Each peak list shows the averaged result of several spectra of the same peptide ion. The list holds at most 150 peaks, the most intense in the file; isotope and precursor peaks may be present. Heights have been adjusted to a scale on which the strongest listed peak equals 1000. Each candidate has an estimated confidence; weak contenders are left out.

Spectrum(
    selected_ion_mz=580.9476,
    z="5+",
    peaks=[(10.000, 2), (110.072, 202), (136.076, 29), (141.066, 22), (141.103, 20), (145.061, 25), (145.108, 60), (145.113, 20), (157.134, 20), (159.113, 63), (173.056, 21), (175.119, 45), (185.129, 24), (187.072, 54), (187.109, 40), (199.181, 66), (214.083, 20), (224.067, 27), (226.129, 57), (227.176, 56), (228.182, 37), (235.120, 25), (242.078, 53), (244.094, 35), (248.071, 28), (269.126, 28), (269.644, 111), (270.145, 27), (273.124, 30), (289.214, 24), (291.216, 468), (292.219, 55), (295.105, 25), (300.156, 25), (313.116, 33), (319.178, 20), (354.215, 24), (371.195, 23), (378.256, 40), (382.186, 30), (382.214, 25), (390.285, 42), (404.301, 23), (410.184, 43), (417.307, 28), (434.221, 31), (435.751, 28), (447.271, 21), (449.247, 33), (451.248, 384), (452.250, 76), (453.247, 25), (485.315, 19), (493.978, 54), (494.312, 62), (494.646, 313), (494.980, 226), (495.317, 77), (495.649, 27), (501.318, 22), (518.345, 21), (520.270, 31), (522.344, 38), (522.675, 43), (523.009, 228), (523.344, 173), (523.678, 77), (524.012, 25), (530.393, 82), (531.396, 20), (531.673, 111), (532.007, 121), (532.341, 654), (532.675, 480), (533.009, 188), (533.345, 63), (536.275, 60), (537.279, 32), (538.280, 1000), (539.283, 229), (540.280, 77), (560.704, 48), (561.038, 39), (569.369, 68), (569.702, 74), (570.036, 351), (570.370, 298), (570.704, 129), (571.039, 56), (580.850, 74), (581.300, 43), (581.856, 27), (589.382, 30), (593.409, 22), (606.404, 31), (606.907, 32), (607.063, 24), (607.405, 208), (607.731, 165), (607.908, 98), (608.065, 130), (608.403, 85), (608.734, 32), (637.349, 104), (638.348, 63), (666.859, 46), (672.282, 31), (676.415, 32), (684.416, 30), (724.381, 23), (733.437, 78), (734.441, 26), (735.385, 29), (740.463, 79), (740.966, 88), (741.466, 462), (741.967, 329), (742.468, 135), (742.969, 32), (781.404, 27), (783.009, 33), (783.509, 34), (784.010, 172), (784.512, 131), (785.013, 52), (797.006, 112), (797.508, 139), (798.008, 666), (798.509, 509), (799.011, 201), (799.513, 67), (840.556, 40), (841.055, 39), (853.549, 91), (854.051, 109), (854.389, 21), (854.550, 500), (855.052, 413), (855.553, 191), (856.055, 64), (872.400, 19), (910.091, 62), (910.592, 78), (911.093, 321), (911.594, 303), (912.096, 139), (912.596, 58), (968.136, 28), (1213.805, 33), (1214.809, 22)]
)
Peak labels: 145.061 internal GS, 145.108 intact tag, 157.134 internal IA-CO, 159.113 internal SV-CO, 173.056 internal DG, 185.129 internal IA, 187.072 internal AD, 187.109 internal SV, 199.181 internal II-CO, 226.129 y2++, 227.176 internal II, 244.094 internal ADG, 248.071 internal SC[+57.0215], 269.126 internal PGN, 269.644 y3++, 270.145 y3++ isotope, 291.216 y1, 292.219 y1 isotope, 300.156 internal IAD, 319.178 y4++, 378.256 b4++, 382.214 internal PGNI, 417.307 b1, 434.221 y2-NH3, 451.248 y2, 452.250 y2 isotope, 453.247 y2 2nd isotope, 494.646 b10+++, 494.980 b10+++ isotope, 495.317 b10+++ 2nd isotope, 495.649 b10+++ 3rd isotope, 520.270 y3-H2O, 530.393 b2, 531.396 b2 isotope, 532.341 b11+++, 532.675 b11+++ isotope, 533.009 b11+++ 2nd isotope, 533.345 b11+++ 3rd isotope, 538.280 y3, 539.283 y3 isotope, 540.280 y3 2nd isotope, 570.036 b12+++, 570.370 b12+++ isotope, 570.704 b12+++ 2nd isotope, 571.039 b12+++ 3rd isotope, 607.405 b7++, 607.731 b13+++, 607.908 b7++ isotope, 608.065 b13+++ isotope, 608.403 b13+++ 2nd isotope, 608.734 b13+++ 3rd isotope, 637.349 y4, 638.348 y4 isotope, 684.416 internal PQSVK[+144.1021], 724.381 y5, 741.466 b10++, 741.967 b10++ isotope, 742.468 b10++ 2nd isotope, 742.969 b10++ 3rd isotope, 781.404 y6, 798.008 b11++, 798.509 b11++ isotope, 799.011 b11++ 2nd isotope, 799.513 b11++ 3rd isotope, 854.550 b12++, 855.052 b12++ isotope, 855.553 b12++ 2nd isotope, 856.055 b12++ 3rd isotope, 911.093 b13++, 911.594 b13++ isotope, 912.096 b13++ 2nd isotope, 912.596 b13++ 3rd isotope, 1213.805 b7, 1214.809 b7 isotope
Best candidate: [+144.1021]-K[+144.1021]LPQSVK[+144.1021]PGNIILIADGSVSC[+57.0215]K[+144.1021]
ID confidence: 99%
Molecular formula: C118[13C]12H226N32[15N]4O35S
Theoretical neutral mass: 2899.7016 Da
Explained intensity: 74%
Bond coverage: 14 of 21
Residues whose order the peaks leave open: P3-Q4, S5-K7, P8-N10, I14-D16

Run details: The sample comes from Plasmodium falciparum. Ions fragmented via HCD.